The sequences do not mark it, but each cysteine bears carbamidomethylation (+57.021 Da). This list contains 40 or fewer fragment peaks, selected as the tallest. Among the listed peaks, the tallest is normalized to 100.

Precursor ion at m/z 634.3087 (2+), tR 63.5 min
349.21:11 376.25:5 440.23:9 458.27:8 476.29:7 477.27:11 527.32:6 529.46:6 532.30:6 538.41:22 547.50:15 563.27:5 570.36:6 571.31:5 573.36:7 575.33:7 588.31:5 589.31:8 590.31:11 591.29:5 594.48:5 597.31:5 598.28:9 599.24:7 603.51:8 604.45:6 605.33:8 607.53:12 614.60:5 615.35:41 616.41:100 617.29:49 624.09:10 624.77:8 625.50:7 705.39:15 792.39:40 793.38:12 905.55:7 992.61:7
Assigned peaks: 349.21 (y3), 477.27 (y4), 590.31 (y5), 705.39 (y6), 792.39 (y7), 905.55 (y8), 992.61 (y9), 547.50 (y10++), 476.29 (b5), 563.27 (b6), 573.36 (y5-NH3), 538.41 (y10-H2O++), 458.27 (b5-H2O), 625.50 (precursor-H2O++), 591.29 (y5 isotope), 793.38 (y7 isotope)
ID: SSTSLSDLQSSR - 99%
Modified residues: none | Elemental formula: C49H86N16O23 | Error: -1.8 ppm | Cleavages seen: 8 of 11 | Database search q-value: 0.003 | Protein: Multimerin-2 (MMRN2, Q9H8L6) | Location: 25-36 | Precursor neutral mass: 1266.603 Da | Specificity: one end was not made by the enzyme | Stretches of unproven order: S10-R12

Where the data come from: Organism: Homo sapiens. Sample details: material: carotid atherosclerotic plaque tissue; clinical group: carotid atherosclerosis; method: SDS-PAGE in-gel tryptic digest, label-free LC-MS/MS; fraction: gel band 22. The proteins had been digested by trypsin. The fragments were produced by CID. Expect fragment mass errors of up to 0.5 m/z.